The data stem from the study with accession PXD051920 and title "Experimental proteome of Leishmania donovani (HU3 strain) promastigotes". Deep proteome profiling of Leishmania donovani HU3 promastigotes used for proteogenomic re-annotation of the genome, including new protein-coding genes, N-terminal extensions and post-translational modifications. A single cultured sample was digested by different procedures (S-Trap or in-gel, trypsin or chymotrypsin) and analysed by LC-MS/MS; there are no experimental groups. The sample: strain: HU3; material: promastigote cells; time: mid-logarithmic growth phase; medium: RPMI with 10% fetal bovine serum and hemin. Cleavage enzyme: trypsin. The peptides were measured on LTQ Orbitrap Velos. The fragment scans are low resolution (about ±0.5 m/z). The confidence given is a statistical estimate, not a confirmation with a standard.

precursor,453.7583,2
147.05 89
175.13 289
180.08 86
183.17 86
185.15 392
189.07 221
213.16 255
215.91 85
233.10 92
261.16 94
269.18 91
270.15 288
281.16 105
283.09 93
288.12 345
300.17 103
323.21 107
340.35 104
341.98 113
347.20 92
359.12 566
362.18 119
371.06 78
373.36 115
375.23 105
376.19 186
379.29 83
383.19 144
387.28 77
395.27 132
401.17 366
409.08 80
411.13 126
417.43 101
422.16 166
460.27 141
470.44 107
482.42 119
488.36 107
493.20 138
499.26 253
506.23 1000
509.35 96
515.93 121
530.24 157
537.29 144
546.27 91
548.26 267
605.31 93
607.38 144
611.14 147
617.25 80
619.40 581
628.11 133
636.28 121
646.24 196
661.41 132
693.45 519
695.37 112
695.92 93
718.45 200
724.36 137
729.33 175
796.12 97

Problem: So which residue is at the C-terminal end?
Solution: R, arginine.

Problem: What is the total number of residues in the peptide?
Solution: 8 residues.

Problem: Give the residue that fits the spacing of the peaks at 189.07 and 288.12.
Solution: Difference 99.05, in line with valine (V) (residue mass 99.07).

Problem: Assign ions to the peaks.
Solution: y1 175.13, b2 189.07, b3-H2O 270.15, b3 288.12, y3 359.12, b4-H2O 383.19, b4 401.17, y4 506.23, b5-H2O 530.24, b5 548.26, y5 619.40, y6 718.45

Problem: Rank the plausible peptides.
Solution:
1) TSVLFPSR (99%)